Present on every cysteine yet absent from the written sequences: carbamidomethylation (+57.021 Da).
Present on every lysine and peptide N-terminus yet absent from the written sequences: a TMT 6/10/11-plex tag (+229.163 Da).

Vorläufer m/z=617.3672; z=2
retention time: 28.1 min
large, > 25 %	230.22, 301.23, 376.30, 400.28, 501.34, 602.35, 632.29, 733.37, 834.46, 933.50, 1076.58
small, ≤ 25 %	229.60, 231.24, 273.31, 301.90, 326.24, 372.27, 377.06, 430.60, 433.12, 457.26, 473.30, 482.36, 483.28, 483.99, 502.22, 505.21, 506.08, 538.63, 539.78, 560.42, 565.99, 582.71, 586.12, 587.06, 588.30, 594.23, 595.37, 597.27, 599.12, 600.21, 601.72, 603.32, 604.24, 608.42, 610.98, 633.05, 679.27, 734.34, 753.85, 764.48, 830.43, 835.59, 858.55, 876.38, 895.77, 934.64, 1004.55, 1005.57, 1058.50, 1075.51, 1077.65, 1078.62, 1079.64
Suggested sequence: AVTMPEK (99%)
Modified residues: only the fixed ones | Precursor mass error: -0.5 ppm | Intensity explained: 69% | Bond coverage: 6 of 6 | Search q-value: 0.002 | From protein: F-box only protein 7 (Fbxo7, Q3U7U3) | Taxon: Mus musculus
Fragment assignments: 376.30 y1, 505.21 y2, 602.35 y3, 733.37 y4, 834.46 y5, 933.50 y6, 301.23 b1, 400.28 b2, 501.34 b3, 632.29 b4, 858.55 b6, 483.28 b3-H2O, 273.31 a1, 372.27 a2, 473.30 a3, 830.43 a6, 608.42 p-H2O++, 502.22 b3 isotope, 603.32 y3 isotope, 734.34 y4 isotope, 835.59 y5 isotope, 934.64 y6 isotope

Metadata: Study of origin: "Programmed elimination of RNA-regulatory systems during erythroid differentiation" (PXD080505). Species in the dataset: Homo sapiens and Mus musculus. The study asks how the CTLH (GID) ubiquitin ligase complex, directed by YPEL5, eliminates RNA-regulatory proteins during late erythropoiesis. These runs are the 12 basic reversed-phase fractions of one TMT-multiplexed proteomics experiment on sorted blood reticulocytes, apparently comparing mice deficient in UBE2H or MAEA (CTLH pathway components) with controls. Recorded for this sample: material: sorted blood reticulocytes; method: TMT multiplexed, SPS-MS3 with FAIMS; fraction: BPRP fraction 08. Proteolytic enzyme: trypsin. Peptides were fragmented with CID. Fragment m/z values are accurate only to about 0.5.